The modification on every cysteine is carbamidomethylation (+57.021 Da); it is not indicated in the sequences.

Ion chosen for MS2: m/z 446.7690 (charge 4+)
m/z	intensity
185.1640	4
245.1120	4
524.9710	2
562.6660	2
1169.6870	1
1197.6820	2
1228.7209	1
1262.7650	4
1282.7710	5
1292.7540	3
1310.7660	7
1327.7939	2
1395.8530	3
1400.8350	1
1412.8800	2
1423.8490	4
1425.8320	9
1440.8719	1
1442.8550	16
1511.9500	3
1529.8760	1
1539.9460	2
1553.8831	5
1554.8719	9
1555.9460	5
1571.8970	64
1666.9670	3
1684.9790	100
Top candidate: VIEYARLRGIRVLPE
How sure: probable, 90%
Mods: none
Elemental formula: C81H138N24O21
Calculated mass: 1783.0468 Da
Precursor mass error: +0.0 ppm
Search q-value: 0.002
From protein: Beta-hexosaminidase subunit beta (HEXB, P07686)
Position in protein: 274-288
Residues the ladder does not order: Y4-R11, V12-L13, P14-E15
Explained peaks:
mz,ion
185.1640,a2
245.1120,y2
1262.7650,y11-17
1310.7660,b11-17
1327.7939,b11
1425.8320,y12-17
1442.8550,y12
1511.9500,a13
1539.9460,b13
1553.8831,y13-18
1554.8719,y13-17
1571.8970,y13
1666.9670,y14-18
1684.9790,y14

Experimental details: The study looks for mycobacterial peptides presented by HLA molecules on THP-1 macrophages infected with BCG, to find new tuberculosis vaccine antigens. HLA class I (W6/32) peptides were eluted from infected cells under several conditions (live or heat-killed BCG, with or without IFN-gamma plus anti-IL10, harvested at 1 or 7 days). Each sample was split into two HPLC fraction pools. Sample details: organism: Homo sapiens infected with Mycobacterium bovis BCG; strain: THP-1; material: macrophage-like cells (PMA-differentiated); treatment: infection with BCG-GFP; extract: HLA class I-bound peptides (W6/32 immunoprecipitation); fraction: pooled odd HPLC fractions. Digestion enzyme: none used. Instrument = Orbitrap Fusion Lumos.